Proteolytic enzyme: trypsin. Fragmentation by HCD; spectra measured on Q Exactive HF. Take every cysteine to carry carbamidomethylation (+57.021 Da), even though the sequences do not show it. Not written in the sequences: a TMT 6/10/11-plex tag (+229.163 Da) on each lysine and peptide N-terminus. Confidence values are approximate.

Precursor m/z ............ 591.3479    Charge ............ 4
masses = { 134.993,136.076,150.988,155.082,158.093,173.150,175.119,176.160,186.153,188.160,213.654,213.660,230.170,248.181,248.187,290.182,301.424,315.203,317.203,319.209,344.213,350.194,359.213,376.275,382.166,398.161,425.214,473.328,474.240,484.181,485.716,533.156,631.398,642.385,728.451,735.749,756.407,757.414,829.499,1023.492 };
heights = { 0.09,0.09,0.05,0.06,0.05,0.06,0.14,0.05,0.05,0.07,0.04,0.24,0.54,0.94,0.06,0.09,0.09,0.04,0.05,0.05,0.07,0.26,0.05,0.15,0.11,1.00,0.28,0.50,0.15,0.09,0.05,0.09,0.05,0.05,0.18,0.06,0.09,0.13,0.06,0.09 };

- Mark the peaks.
  230.17 -> tag ion, 359.21 -> b1, 376.28 -> y1, 473.33 -> y2, 474.24 -> b2, 631.40 -> y4, 728.45 -> y5, 829.50 -> y6

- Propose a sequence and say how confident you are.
  EDSKKEETPGTPK, very strong